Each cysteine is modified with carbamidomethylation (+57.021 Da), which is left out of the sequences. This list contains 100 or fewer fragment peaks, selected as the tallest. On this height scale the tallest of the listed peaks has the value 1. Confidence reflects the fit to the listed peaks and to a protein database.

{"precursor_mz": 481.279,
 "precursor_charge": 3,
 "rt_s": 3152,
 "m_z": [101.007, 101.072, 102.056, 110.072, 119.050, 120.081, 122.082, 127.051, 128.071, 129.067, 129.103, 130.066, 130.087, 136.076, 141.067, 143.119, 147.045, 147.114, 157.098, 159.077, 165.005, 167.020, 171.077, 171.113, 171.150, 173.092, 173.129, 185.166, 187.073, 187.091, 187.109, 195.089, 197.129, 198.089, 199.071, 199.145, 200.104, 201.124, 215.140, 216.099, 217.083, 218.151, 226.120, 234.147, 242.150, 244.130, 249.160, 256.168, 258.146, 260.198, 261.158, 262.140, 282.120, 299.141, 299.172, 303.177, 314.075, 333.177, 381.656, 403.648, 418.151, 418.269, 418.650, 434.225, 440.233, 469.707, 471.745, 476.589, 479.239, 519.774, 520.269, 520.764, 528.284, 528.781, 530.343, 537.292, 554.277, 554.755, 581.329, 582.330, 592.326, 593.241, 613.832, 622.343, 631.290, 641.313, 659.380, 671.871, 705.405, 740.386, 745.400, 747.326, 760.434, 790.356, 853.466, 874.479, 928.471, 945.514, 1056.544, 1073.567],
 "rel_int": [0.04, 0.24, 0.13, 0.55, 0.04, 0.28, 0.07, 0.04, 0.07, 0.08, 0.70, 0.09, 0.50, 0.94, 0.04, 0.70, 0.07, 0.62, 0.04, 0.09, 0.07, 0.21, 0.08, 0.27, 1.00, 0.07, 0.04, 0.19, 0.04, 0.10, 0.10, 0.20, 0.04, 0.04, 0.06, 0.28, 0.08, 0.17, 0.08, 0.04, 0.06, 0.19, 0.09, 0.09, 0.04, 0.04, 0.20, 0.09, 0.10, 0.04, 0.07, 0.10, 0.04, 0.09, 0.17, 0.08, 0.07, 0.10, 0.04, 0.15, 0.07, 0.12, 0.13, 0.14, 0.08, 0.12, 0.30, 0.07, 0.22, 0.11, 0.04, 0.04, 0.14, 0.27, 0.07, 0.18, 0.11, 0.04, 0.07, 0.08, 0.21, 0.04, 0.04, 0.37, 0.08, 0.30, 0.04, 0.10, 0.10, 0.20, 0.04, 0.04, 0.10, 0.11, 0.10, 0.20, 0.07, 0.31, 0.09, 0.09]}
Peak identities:
mz,ion
171.150,a(2)
129.103,y(1)-H2O
147.114,y(1)
130.087,y(1)-NH3
622.343,y(11)++
945.514,y(8)
199.145,b(2)
528.781,y(9)-NH3++
101.072,Imm-Q
874.479,y(7)
537.292,y(9)++
299.172,int GIQ
528.284,y(9)-H2O++
102.056,Imm-E
671.871,y(12)++
760.434,y(6)
1073.567,y(9)
1056.544,y(9)-NH3
256.168,b(3)
582.330,b(11)-H2O++
530.343,y(4)
261.158,y(2)
244.130,y(2)-NH3
613.832,y(11)-NH3++
659.380,y(5)
Assignment: VVGIQANTERINK
P(correct): 99%
Formula: C61H108N20O20; Matched intensity: 39%; Protein match: Fumarate hydratase, mitochondrial (FH, P07954); Protein positions: 435-447; Residues whose order the peaks leave open: R10-I11

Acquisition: The biological material was derived from Homo sapiens. Sample details: method: Q Exactive, LC-MS/MS. Fragmentation | HCD.